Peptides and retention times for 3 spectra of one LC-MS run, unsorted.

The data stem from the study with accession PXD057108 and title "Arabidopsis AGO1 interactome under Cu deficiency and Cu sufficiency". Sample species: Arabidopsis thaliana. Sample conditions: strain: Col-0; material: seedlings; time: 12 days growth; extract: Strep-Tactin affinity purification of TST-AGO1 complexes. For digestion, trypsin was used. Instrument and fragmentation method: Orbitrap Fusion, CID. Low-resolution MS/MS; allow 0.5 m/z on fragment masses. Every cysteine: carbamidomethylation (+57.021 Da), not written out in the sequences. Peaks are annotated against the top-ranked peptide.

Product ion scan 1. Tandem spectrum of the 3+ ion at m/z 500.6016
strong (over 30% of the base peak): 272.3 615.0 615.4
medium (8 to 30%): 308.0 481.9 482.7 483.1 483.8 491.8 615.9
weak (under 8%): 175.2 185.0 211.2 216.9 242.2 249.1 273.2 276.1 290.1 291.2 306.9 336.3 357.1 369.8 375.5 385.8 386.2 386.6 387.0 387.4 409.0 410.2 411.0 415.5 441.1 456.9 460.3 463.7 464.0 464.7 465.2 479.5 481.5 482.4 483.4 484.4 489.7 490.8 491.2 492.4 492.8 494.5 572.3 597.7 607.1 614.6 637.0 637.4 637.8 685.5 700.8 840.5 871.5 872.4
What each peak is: y1 175.2; y2 272.3; b8++ 479.5; b10++ 615.0; y10++ 637.0
Proposed sequence: VQELETEKRDPR (confidence 98%)
Retention time: 23.6 min

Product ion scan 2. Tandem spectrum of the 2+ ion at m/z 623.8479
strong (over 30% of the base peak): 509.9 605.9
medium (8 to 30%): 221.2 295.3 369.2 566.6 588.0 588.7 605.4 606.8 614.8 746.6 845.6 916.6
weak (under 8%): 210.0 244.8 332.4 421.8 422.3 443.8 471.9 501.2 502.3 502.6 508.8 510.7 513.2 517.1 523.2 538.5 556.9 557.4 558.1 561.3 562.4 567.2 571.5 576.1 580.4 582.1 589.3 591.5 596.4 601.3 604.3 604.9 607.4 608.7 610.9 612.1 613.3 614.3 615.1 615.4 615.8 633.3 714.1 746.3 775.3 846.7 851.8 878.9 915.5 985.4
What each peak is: y3 332.4; b5 501.2; y5 502.3; b6-H2O 596.4; b6 614.3; parent-H2O++ 614.8; y7 746.6; y8 845.6; y8 13C 846.7; b9 915.5; y9 916.6
Proposed sequence: SNEAVLMGIGKK (confidence 99%)
Retention time: 37.3 min

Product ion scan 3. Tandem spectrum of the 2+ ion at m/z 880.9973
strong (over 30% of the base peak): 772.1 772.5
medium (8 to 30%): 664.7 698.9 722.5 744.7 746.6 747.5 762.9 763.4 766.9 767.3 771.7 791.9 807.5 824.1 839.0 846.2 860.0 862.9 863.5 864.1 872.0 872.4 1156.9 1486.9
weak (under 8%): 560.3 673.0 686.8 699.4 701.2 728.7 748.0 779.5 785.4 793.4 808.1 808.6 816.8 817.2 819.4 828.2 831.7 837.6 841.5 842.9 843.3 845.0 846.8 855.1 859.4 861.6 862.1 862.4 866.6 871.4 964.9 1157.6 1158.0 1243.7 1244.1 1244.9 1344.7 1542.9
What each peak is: y12++ 673.0; y6-H2O 728.7; y6 746.6; y6 13C 747.5; y14++ 772.1; y15++ 807.5; parent-H2O++ 872.4; y10 1156.9; y11 1243.7; b14 1486.9; y14 1542.9
Proposed sequence: FAPTTSPLSIEKDVKK (confidence 99%)
Retention time: 39.8 min